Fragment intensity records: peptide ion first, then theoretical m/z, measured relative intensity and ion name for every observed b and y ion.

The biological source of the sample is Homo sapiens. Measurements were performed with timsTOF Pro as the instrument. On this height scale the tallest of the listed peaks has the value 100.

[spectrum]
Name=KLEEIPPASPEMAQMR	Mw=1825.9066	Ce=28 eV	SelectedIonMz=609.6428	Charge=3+
mass | Rel. Int. | ion
--- | --- | ---
318.651 | 14 | y(5)²⁺
355.708 | 12 | b(6)²⁺
371.229 | 7 | b(3)
404.234 | 14 | b(7)²⁺
431.699 | 100 | y(7)²⁺
434.218 | 14 | y(3)
439.753 | 6 | b(8)²⁺
475.215 | 24 | y(8)²⁺
483.269 | 16 | b(9)²⁺
500.271 | 11 | b(4)
505.255 | 30 | y(4)
531.795 | 9 | b(10)²⁺
559.260 | 13 | y(10)²⁺
596.316 | 13 | b(11)²⁺
607.786 | 24 | y(11)²⁺
613.356 | 55 | b(5)
636.296 | 26 | y(5)
710.408 | 22 | b(6)
765.338 | 39 | y(6)
862.391 | 36 | y(7)
878.498 | 11 | b(8)
949.423 | 10 | y(8)
965.530 | 16 | b(9)
1020.460 | 7 | y(9)
1117.513 | 4 | y(10)
1191.626 | 5 | b(11)

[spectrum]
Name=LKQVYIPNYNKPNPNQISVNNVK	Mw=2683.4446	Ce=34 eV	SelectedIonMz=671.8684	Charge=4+
mass | Rel. Int. | ion
--- | --- | ---
242.186 | 70 | b(2)
360.224 | 51 | y(3)
370.245 | 100 | b(3)
387.229 | 51 | y(7)²⁺
469.313 | 64 | b(4)
474.267 | 17 | y(4)
556.807 | 65 | y(10)²⁺
560.313 | 51 | b(9)²⁺
573.336 | 26 | y(5)
632.377 | 66 | b(5)
660.367 | 98 | y(6)
662.354 | 41 | y(12)²⁺
681.382 | 55 | b(11)²⁺
726.402 | 59 | y(13)²⁺
745.461 | 84 | b(6)
773.452 | 28 | y(7)
864.955 | 68 | y(15)²⁺
901.510 | 73 | y(8)
921.977 | 64 | y(16)²⁺
956.507 | 58 | b(16)²⁺
970.503 | 19 | y(17)²⁺
1112.606 | 41 | y(10)
1119.620 | 6 | b(9)
1233.663 | 31 | b(10)
1323.702 | 34 | y(12)

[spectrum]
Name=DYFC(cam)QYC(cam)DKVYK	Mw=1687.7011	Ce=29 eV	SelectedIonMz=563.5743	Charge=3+
mass | Rel. Int. | ion
--- | --- | ---
279.098 | 54 | b(2)
310.176 | 71 | y(2)
409.245 | 21 | y(3)
426.166 | 33 | b(3)
488.234 | 47 | y(7)²⁺
537.340 | 49 | y(4)
552.263 | 46 | y(8)²⁺
632.278 | 83 | y(9)²⁺
652.366 | 32 | y(5)
705.813 | 100 | y(10)²⁺
787.344 | 21 | y(11)²⁺
812.397 | 33 | y(6)
975.460 | 24 | y(7)
1103.519 | 25 | y(8)
1263.550 | 27 | y(9)

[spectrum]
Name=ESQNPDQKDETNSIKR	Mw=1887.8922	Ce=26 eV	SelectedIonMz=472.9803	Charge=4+
mass | Rel. Int. | ion
--- | --- | ---
303.214 | 48 | y(2)
416.298 | 43 | y(3)
424.235 | 48 | y(7)²⁺
459.183 | 27 | b(4)
481.749 | 63 | y(8)²⁺
503.330 | 14 | y(4)
545.796 | 100 | y(9)²⁺
617.373 | 58 | y(5)
667.339 | 54 | y(11)²⁺
715.865 | 51 | y(12)²⁺
718.421 | 20 | y(6)
847.463 | 30 | y(7)
927.417 | 40 | b(8)
962.490 | 19 | y(8)
1430.723 | 5 | y(12)

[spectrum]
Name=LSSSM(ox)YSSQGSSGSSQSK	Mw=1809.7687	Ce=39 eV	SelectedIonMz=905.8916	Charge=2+
mass | Rel. Int. | ion
--- | --- | ---
362.203 | 71 | y(3)
449.235 | 78 | y(4)
522.223 | 58 | b(5)
536.267 | 98 | y(5)
593.289 | 56 | y(6)
680.321 | 60 | y(7)
685.286 | 74 | b(6)
767.353 | 48 | y(8)
824.374 | 76 | y(9)
1039.465 | 100 | y(11)
1289.560 | 54 | y(13)

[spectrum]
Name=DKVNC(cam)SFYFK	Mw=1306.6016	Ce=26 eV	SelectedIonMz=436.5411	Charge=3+
mass | Rel. Int. | ion
--- | --- | ---
294.181 | 79 | y(2)
343.198 | 98 | b(3)
457.241 | 79 | b(4)
457.245 | 100 | y(3)
604.313 | 75 | y(4)
617.271 | 39 | b(5)
691.345 | 48 | y(5)
704.303 | 89 | b(6)

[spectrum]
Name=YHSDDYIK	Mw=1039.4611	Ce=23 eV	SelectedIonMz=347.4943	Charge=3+
mass | Rel. Int. | ion
--- | --- | ---
301.130 | 66 | b(2)
370.677 | 100 | y(6)²⁺
423.260 | 44 | y(3)
503.188 | 34 | b(4)
538.287 | 66 | y(4)
618.215 | 7 | b(5)
781.279 | 36 | b(6)

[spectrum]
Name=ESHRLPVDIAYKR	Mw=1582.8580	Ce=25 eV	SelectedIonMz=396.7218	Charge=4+
mass | Rel. Int. | ion
--- | --- | ---
303.214 | 50 | y(2)
312.167 | 69 | b(5)²⁺
354.141 | 57 | b(3)
466.277 | 43 | y(3)
481.277 | 78 | y(8)²⁺
537.314 | 100 | y(4)
641.333 | 27 | b(11)²⁺
650.398 | 37 | y(5)
765.425 | 71 | y(6)
864.494 | 36 | y(7)
934.474 | 72 | b(8)

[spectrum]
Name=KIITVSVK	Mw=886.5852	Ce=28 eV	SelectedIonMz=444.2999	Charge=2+
mass | Rel. Int. | ion
--- | --- | ---
333.213 | 59 | y(3)
432.282 | 69 | y(4)
533.329 | 53 | y(5)
642.419 | 93 | b(6)
646.413 | 100 | y(6)
759.497 | 74 | y(7)

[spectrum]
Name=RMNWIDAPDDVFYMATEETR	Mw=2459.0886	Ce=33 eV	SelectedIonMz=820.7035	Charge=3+
mass | Rel. Int. | ion
--- | --- | ---
288.149 | 7 | b(2)
402.192 | 26 | b(3)
405.209 | 60 | y(3)
408.695 | 87 | b(6)²⁺
419.192 | 57 | y(7)²⁺
500.724 | 62 | y(8)²⁺
534.252 | 14 | y(4)
574.258 | 61 | y(9)²⁺
588.271 | 58 | b(4)
607.767 | 100 | b(10)²⁺
623.792 | 12 | y(10)²⁺
635.299 | 74 | y(5)
657.301 | 77 | b(11)²⁺
701.355 | 34 | b(5)
706.337 | 60 | y(6)
730.835 | 70 | b(12)²⁺
812.367 | 81 | b(13)²⁺
816.382 | 31 | b(6)
822.864 | 53 | y(14)²⁺
837.377 | 95 | y(7)
887.419 | 46 | b(7)
913.405 | 29 | b(15)²⁺
1000.440 | 50 | y(8)
1147.509 | 49 | y(9)
1214.526 | 32 | b(10)
1246.577 | 6 | y(10)
1313.594 | 12 | b(11)

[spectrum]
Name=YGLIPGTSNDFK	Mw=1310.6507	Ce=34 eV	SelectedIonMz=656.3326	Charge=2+
mass | Rel. Int. | ion
--- | --- | ---
221.092 | 20 | b(2)
294.181 | 19 | y(2)
334.176 | 79 | b(3)
447.260 | 29 | b(4)
523.251 | 27 | y(4)
610.283 | 15 | y(5)
768.352 | 20 | y(7)
865.405 | 100 | y(8)
978.489 | 9 | y(9)
1148.595 | 22 | y(11)